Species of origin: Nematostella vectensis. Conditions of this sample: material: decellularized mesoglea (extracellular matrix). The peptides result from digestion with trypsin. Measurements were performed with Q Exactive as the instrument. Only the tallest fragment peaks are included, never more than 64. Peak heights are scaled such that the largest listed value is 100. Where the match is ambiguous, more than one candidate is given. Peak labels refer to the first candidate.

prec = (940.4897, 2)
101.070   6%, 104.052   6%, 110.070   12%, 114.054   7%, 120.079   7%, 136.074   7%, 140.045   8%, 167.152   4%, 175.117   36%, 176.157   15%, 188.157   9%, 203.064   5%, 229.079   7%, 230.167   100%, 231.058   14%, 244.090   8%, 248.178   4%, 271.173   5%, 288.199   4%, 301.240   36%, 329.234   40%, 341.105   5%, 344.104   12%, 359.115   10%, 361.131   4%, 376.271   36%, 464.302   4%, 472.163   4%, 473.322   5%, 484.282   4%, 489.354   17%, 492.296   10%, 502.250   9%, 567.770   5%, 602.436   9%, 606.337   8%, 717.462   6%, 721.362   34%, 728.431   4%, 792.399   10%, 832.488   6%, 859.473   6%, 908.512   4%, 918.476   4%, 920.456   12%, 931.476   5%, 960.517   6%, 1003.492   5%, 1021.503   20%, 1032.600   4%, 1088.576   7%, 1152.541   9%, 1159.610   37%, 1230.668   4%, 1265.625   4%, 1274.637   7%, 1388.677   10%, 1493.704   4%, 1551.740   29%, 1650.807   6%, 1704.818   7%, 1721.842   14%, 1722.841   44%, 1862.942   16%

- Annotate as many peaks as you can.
  y1+	175.117
y2+	288.199
y6+	728.431
y7+	859.473
y8+	960.517
y9+	1088.576
y10+	1159.610
y11+	1274.637
y12+	1388.677
y13+	1551.740
b1+	329.234
b2+	492.296
b3+	606.337
b4+	721.362
b5+	792.399
b6+	920.456
b7+	1021.503
b8+	1152.541
b9+	1265.625
b11+	1493.704
y2-NH3+	271.173
y4-NH3+	484.282
b7-H2O+	1003.492
a1+	301.240
a2+	464.302
parent-H2O++	931.476
imm Q	101.070
imm M	104.052
imm Y	136.074
tag ion	230.167

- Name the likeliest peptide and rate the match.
  1. [TMT6plex]-VYNDAQTMLNNVLR (prob. 99%)

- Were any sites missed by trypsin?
  No missed sites.